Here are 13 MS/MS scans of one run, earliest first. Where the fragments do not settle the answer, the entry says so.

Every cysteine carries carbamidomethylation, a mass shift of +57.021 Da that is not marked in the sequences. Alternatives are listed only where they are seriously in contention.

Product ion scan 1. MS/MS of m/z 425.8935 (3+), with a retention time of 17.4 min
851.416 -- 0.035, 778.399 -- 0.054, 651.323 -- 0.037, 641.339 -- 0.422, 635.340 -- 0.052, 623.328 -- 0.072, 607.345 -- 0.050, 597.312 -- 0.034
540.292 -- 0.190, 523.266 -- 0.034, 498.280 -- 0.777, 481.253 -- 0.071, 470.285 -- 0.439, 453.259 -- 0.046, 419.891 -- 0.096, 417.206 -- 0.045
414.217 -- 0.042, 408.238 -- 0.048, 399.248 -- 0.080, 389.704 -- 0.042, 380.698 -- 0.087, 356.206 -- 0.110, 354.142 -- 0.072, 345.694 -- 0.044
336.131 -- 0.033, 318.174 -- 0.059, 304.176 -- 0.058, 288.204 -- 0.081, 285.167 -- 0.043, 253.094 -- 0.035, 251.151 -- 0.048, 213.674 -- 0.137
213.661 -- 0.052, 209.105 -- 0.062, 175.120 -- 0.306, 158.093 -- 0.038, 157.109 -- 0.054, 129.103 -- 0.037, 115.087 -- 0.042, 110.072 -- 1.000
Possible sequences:
  RQAAAHTDHLR - 99%
Intensity explained: 88%
What each peak is:
- H immonium, 110.072
- b5, 498.280
- a5, 470.285
- y5, 641.339
- y1, 175.120
- y4, 540.292
- b3, 356.206
- precursor-H2O+++, 419.891
- y6-H2O++, 380.698
- y2, 288.204
- internal-HTD, 354.142
- y5-H2O, 623.328
- b5-NH3, 481.253
- internal-AH, 209.105
- b6++, 318.174
- y6, 778.399
- y1-H2O, 157.109
- b6, 635.340
- a6, 607.345
- y3-NH3, 408.238
- internal-HL, 251.151
- b8-H2O++, 417.206
- b2, 285.167
- y6++, 389.704
- y1-NH3, 158.093
- b8, 851.416
- internal-DH, 253.094
- y4-NH3, 523.266
- internal-HTD-H2O, 336.131

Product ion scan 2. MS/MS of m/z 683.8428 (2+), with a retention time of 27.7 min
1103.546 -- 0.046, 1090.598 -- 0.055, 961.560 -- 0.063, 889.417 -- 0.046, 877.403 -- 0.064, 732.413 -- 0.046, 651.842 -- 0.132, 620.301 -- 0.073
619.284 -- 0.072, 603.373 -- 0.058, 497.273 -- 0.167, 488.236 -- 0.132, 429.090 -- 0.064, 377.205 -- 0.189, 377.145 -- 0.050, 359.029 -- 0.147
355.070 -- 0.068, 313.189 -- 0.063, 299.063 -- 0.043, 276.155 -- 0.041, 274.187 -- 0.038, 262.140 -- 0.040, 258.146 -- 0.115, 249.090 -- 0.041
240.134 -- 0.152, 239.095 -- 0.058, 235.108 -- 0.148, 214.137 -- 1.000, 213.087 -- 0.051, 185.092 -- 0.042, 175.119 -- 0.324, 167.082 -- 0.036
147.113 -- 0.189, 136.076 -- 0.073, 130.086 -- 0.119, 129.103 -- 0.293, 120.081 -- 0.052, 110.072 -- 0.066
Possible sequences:
  M(+15.99)EETKELITEK - 99%
Intensity explained: 36%
Taxon: Homo sapiens
What each peak is:
- y1-H2O, 129.103
- y3, 377.205
- y1, 147.113
- precursor-CH4SO++, 651.842
- internal-EETK, 488.236
- y1-NH3, 130.086
- y2-H2O, 258.146
- b7, 877.403
- y8, 961.560
- y5, 603.373
- y9, 1090.598
- b2-CH4SO, 213.087
- y6, 732.413
- a2, 249.090
- y2, 276.155

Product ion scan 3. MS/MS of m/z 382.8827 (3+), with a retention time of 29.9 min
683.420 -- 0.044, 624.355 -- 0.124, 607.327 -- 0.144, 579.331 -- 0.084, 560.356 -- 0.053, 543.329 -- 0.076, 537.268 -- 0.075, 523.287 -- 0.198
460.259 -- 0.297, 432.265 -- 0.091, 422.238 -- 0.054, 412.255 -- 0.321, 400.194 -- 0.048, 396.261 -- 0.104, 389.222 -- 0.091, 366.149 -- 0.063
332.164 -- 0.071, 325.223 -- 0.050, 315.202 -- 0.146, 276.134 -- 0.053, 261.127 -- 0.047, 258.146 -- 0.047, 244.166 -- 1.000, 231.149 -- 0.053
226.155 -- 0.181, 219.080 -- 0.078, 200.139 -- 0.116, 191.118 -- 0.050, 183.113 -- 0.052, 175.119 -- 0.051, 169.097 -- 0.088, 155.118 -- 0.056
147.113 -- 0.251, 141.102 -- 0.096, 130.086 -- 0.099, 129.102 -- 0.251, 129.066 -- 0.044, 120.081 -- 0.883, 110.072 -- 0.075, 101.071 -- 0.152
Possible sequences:
  KLM(+15.99)AFQPAPK - 99%
Intensity explained: 84%
Taxon: Homo sapiens
What each peak is:
- y2, 244.166
- F immonium, 120.081
- y4, 412.255
- b4, 460.259
- y1, 147.113
- y1-H2O, 129.102
- y5-NH3, 523.287
- y2-H2O, 226.155
- Q immonium, 101.071
- y3, 315.202
- b5, 607.327
- b4-CH4SO, 396.261
- y1-NH3, 130.086
- internal-PA-CO, 141.102
- b3, 389.222
- a4, 432.265
- internal-PA, 169.097
- a5, 579.331
- internal-M(+15.99)A, 219.080
- b5-CH4SO, 543.329
- internal-LM(+15.99)A, 332.164
- internal-M(+15.99)AF, 366.149
- internal-FQ, 276.134
- b3-CH4SO, 325.223
- internal-LM(+15.99), 261.127

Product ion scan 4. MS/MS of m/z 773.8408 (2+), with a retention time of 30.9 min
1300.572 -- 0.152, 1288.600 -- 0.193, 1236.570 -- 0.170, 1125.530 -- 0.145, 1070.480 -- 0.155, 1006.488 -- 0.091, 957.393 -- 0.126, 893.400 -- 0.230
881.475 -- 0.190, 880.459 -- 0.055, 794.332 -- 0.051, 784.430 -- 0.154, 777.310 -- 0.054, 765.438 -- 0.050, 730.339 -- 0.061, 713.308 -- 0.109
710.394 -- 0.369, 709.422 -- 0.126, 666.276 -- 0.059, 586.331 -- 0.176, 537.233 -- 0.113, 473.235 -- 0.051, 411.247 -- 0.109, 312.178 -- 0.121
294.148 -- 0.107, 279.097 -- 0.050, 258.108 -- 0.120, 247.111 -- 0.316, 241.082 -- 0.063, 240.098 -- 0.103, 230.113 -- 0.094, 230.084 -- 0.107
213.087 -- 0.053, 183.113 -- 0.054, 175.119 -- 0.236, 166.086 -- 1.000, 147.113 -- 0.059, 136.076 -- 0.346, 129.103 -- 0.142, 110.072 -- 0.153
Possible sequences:
  VM(+15.99)TELYQENEM(+15.99)K - 99%
Intensity explained: 38%
What each peak is:
- Y immonium, 136.076
- b2, 247.111
- y7-CH4SO, 893.400
- y10-CH4SO, 1236.570
- y8, 1070.480
- y10, 1300.572
- y1-H2O, 129.103
- y7, 957.393
- y4, 537.233
- y2, 294.148
- y8-CH4SO, 1006.488
- y6-CH4SO, 730.339
- y1, 147.113
- y5, 666.276
- b2-CH4SO, 183.113
- y6-NH3, 777.310
- y4-CH4SO, 473.235
- y6, 794.332

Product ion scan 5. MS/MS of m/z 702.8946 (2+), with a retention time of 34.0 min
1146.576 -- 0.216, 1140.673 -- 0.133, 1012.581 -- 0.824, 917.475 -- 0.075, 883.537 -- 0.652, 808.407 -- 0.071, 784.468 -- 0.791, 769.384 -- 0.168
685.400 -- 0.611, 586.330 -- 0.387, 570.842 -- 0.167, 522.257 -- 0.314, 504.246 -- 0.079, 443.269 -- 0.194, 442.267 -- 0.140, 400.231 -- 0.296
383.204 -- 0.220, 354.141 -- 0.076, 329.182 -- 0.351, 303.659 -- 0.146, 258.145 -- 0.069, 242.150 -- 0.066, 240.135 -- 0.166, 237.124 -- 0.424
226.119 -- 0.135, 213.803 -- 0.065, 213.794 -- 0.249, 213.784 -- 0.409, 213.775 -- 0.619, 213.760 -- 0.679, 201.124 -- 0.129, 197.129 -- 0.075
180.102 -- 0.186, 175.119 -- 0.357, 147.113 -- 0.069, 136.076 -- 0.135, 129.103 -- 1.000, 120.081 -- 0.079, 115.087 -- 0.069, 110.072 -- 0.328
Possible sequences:
  TYKEVVVSVPQR - 99%
Intensity explained: 52%
Taxon: Homo sapiens
What each peak is:
- y9, 1012.581
- y7, 784.468
- y8, 883.537
- y6, 685.400
- a2, 237.124
- y5, 586.330
- y1, 175.119
- b4, 522.257
- y3, 400.231
- y3-NH3, 383.204
- y10++, 570.842
- internal-KE-H2O, 240.135
- internal-PQ, 226.119
- Y immonium, 136.076
- y10, 1140.673
- b4-H2O, 504.246
- internal-VP, 197.129
- internal-KE, 258.145

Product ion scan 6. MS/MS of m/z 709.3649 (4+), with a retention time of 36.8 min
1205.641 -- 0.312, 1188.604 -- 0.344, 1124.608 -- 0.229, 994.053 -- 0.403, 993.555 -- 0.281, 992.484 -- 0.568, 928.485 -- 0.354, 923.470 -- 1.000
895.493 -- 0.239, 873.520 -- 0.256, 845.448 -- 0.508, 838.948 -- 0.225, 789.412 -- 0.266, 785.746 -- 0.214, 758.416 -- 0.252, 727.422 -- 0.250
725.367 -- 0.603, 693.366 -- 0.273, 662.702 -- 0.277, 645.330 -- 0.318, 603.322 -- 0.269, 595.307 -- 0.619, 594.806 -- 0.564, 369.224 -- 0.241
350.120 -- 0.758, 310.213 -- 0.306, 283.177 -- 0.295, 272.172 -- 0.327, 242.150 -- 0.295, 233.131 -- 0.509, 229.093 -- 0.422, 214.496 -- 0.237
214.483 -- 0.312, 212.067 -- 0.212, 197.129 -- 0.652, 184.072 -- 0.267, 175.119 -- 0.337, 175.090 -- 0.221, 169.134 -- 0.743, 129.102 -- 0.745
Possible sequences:
  MAM(+15.99)LQEEPVIVKPM(+15.99)PGKPNTQNPPR - 50%
  M(+15.99)AMLQEEPVIVKPM(+15.99)PGKPNTQNPPR - 35%
Positional isomers that this scan does not fully resolve.
Taxon: Homo sapiens
What each peak is for the first candidate:
- y8, 923.470
- b3, 350.120
- internal-PV-CO, 169.134
- internal-PV, 197.129
- y11-NH3++ 13C, 595.307
- y13++, 725.367
- y11-NH3++, 594.806
- y18++ 13C, 994.053
- y11-NH3, 1188.604
- y1, 175.119
- y2, 272.172
- y11, 1205.641
- internal-PVI, 310.213
- internal-LQ, 242.150
- internal-PGK, 283.177
- y18++, 993.555
- y18+++, 662.702
- b12++, 693.366
- y11++, 603.322
- y14++, 789.412
- y3, 369.224
- y16++, 895.493
- y15++, 838.948
- a2, 175.090

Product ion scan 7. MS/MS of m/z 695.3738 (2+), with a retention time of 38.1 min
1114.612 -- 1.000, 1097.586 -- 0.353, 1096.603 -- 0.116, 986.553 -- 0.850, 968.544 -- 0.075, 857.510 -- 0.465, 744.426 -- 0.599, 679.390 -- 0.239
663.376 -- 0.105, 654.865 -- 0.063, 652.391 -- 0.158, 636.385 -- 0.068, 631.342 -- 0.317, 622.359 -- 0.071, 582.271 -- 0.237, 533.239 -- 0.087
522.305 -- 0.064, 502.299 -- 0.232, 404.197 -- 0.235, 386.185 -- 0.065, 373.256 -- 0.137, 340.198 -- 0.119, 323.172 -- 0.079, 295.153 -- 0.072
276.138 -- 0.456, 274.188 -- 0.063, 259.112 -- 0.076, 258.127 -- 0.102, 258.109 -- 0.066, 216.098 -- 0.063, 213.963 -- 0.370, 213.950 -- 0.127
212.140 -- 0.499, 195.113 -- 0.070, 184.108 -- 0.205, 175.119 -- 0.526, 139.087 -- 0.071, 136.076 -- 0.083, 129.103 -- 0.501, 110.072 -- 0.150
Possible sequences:
  M(+15.99)KQEILEEVVR - 99%
Intensity explained: 71%
What each peak is:
- y9, 1114.612
- y8, 986.553
- y6, 744.426
- y1, 175.119
- b2-CH4SO, 212.140
- y7, 857.510
- b2, 276.138
- y9-NH3, 1097.586
- y5, 631.342
- b3, 404.197
- y4, 502.299
- y3, 373.256
- b3-CH4SO, 340.198
- y9-H2O, 1096.603
- precursor-CH4SO++, 663.376
- b2-H2O, 258.127
- b4, 533.239
- b2-NH3, 259.112
- y8-H2O, 968.544
- internal-QE, 258.109
- b3-H2O, 386.185
- y2, 274.188

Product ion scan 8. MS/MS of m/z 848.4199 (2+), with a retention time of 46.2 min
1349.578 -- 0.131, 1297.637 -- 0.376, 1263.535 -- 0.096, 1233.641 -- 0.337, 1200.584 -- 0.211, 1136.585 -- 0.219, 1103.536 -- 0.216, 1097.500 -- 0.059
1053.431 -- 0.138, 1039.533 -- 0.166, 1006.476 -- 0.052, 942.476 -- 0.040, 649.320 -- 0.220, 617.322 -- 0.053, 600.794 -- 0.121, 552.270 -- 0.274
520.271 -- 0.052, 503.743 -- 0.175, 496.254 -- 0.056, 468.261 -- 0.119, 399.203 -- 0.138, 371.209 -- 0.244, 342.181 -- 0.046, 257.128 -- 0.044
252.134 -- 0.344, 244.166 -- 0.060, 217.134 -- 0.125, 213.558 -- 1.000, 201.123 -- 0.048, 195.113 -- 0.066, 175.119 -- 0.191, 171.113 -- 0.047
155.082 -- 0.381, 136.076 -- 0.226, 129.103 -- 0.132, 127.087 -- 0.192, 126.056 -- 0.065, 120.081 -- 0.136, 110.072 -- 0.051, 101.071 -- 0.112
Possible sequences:
  GPPFPPPPPGAM(+15.99)FGASR - 90%
Intensity explained: 65%
Taxon: Homo sapiens
What each peak is:
- b2, 155.082
- y13, 1297.637
- b3, 252.134
- y13-CH4SO, 1233.641
- y11++, 552.270
- a4, 371.209
- y13++, 649.320
- y12-CH4SO, 1136.585
- y11, 1103.536
- y12, 1200.584
- a2, 127.087
- y1, 175.119
- y10++, 503.743
- y11-CH4SO, 1039.533
- b4, 399.203
- F immonium, 120.081
- y12++, 600.794
- a5, 468.261
- internal-PP, 195.113
- b5, 496.254
- y13-CH4SO++, 617.322
- y11-CH4SO++, 520.271
- y10, 1006.476
- internal-PPF, 342.181
- y10-CH4SO, 942.476

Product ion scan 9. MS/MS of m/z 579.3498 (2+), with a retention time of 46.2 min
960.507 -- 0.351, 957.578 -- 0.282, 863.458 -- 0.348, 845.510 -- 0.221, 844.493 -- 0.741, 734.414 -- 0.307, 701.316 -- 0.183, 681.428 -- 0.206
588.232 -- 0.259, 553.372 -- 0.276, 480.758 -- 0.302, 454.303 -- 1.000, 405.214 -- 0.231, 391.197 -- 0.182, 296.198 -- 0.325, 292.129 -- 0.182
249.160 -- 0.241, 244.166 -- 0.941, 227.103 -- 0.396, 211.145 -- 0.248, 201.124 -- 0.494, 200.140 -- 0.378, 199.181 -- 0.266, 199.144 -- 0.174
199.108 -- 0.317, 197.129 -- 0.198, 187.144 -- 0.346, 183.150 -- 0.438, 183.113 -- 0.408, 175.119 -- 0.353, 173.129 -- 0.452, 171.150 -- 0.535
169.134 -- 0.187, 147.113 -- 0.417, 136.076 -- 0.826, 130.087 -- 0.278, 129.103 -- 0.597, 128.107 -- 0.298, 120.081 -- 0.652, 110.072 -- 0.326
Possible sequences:
  VTIYQVPLPK - 99%
Intensity explained: 59%
Taxon: Homo sapiens
What each peak is:
- y4, 454.303
- y2, 244.166
- Y immonium, 136.076
- y7, 844.493
- y1-H2O, 129.103
- b2, 201.124
- a2, 173.129
- internal-PL-CO, 183.150
- y1, 147.113
- b2-H2O, 183.113
- b3-H2O, 296.198
- y8, 957.578
- y1-NH3, 130.087
- y5, 553.372
- internal-PL, 211.145
- internal-IYQ, 405.214
- y6, 681.428
- internal-VP, 197.129
- internal-VP-CO, 169.134
- internal-YQ, 292.129
- internal-YQV, 391.197

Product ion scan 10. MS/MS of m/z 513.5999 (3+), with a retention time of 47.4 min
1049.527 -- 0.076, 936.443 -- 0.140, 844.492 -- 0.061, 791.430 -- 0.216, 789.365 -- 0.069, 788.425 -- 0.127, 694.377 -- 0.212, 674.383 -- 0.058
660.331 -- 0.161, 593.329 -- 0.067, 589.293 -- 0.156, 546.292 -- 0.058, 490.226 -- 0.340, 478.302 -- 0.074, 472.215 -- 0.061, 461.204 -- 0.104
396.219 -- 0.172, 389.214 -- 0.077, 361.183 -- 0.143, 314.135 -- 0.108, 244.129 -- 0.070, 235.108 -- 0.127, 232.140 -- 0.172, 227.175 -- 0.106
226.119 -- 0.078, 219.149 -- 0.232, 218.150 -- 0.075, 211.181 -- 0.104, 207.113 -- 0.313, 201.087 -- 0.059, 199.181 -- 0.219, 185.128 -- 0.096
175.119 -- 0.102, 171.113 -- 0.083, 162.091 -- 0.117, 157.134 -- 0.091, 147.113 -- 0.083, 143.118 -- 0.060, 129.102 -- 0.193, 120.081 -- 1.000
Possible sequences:
  FVDKLFEAVEEGR - 99%
Intensity explained: 49%
Taxon: Homo sapiens
What each peak is:
- F immonium, 120.081
- y4, 490.226
- a2, 219.149
- y2, 232.140
- y6, 660.331
- y5, 589.293
- y3, 361.183
- y8, 936.443
- y1, 175.119
- internal-AV, 171.113
- y9, 1049.527
- internal-DK, 244.129
- y4-H2O, 472.215
- internal-AV-CO, 143.118
- internal-EA, 201.087

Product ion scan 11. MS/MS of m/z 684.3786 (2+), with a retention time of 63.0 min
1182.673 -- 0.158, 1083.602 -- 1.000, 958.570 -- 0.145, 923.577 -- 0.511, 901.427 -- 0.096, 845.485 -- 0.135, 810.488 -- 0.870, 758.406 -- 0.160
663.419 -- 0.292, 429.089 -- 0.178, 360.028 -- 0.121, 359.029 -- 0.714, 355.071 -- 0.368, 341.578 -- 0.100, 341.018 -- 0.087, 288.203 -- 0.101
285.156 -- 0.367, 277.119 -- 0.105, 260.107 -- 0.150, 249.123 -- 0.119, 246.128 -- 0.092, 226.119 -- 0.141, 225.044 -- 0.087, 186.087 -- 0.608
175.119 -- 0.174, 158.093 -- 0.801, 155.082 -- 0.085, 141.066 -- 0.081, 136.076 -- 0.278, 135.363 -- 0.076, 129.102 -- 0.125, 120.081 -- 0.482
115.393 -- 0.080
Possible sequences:
  NAVCIFYLVLR - 99%
Intensity explained: 65%
What each peak is:
- y8, 1083.602
- y6, 810.488
- a2, 158.093
- b2, 186.087
- y7, 923.577
- F immonium, 120.081
- b3, 285.156
- y5, 663.419
- Y immonium, 136.076
- y1, 175.119
- y9, 1182.673
- internal-VC, 260.107
- y2, 288.203

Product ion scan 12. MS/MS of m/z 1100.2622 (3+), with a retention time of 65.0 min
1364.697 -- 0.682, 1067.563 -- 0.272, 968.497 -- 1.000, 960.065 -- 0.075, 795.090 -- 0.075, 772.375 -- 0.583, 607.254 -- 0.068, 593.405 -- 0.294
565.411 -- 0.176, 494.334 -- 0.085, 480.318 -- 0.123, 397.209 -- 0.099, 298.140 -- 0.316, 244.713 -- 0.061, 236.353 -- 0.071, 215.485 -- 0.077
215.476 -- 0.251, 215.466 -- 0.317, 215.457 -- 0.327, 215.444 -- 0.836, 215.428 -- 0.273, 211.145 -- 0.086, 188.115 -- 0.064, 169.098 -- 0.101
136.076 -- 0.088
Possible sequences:
  LGVPLLPLTPAIYTGAVEEPAEVPVPEQGWR - 60%
  something else - 40%
What each peak is:
- y8, 968.497
- y12, 1364.697
- y6, 772.375
- internal-EPA, 298.140
- b6, 593.405
- y9, 1067.563
- a6, 565.411
- b5, 480.318
- internal-PA, 169.098
- internal-PAEV, 397.209
- Y immonium, 136.076
- internal-PL, 211.145

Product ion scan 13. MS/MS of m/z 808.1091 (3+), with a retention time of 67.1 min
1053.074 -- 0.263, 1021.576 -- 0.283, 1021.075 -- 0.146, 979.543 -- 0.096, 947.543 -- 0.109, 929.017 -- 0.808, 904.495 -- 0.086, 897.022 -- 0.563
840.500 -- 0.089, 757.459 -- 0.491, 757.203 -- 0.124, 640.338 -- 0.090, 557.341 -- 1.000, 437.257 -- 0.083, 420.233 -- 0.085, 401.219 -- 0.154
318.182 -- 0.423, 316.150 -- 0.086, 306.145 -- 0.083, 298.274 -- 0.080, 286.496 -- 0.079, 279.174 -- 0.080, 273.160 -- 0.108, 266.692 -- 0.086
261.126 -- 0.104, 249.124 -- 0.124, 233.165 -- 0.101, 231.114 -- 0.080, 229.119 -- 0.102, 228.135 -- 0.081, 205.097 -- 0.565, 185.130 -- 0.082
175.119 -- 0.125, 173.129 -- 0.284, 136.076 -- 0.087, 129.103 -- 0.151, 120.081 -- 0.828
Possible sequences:
  FGLFTPGSRIESILM(+15.99)SLPLTAR - 90%
Intensity explained: 76%
Taxon: Homo sapiens
What each peak is:
- y5, 557.341
- F immonium, 120.081
- y17++, 929.017
- b2, 205.097
- y17-CH4SO++, 897.022
- y7, 757.459
- b3, 318.182
- y19-CH4SO++ 13C, 1021.576
- y19++, 1053.074
- y19-CH4SO++, 1021.075
- y1, 175.119
- internal-FT, 249.124
- y18-CH4SO++, 947.543
- internal-LM(+15.99), 261.126
- y18++, 979.543
- y8-CH4SO, 840.500
- y8, 904.495
- y5++, 279.174
- internal-FT-H2O, 231.114

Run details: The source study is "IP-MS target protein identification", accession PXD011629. Sample conditions: material: SDS-PAGE gel band of immunoprecipitate; treatment: immunoprecipitation with monoclonal antibody; extract: antibody pull-down, in-gel digest. The digestion used trypsin. Note that fragmentation was by HCD.